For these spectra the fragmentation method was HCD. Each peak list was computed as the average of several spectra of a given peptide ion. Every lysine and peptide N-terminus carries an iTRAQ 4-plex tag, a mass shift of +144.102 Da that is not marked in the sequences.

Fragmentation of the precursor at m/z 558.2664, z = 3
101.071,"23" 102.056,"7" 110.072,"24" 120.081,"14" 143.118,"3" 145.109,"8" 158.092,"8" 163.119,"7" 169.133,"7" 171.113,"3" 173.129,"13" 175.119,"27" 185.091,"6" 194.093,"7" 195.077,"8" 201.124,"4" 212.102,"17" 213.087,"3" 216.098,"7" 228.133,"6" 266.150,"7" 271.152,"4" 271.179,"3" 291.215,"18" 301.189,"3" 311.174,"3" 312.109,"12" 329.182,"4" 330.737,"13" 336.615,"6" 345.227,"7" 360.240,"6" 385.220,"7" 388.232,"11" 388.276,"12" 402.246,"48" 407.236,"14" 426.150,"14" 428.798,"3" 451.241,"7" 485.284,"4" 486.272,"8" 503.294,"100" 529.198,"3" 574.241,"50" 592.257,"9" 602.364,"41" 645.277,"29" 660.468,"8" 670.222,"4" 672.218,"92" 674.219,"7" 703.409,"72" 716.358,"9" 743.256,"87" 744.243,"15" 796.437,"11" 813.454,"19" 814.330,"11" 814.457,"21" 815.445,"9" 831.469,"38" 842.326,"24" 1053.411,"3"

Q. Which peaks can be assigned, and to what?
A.
175.119 → y1 +R
345.227 → y3 +GL
402.246 → y4 +G
503.294 → y5 +T
602.364 → y6 +V
703.409 → y7 +T
831.469 → y8 +Q
312.109 → b1 +S[+79.9663]
426.150 → b3 +GG
672.218 → b5 +MD
743.256 → b6 +A
842.326 → b7 +V
158.092 → y1-NH3
271.179 → y2-NH3
385.220 → y4-NH3
485.284 → y5-H2O
486.272 → y5-NH3
813.454 → y8-H2O
407.236 → y8-H2O^2
271.152 → b2-H3PO4
574.241 → b5-H3PO4
645.277 → b6-H3PO4
1053.411 → b9-H2O
814.330 → a7
143.118 → internal-AV-CO
171.113 → internal-AV
173.129 → internal-TV-CO
201.124 → internal-TV
216.098 → internal-TGG
228.133 → internal-VQ
311.174 → internal-VQT-H2O
329.182 → internal-VQT
101.071 → imm. Q
145.109 → intact tag

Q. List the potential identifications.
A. S[+79.9663]GGMDAVQTVTGGLR
How sure: 0.99

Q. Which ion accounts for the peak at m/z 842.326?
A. It is b7 at m/z 842.326: the first 7 residues (SGGMDAV), charge 1+.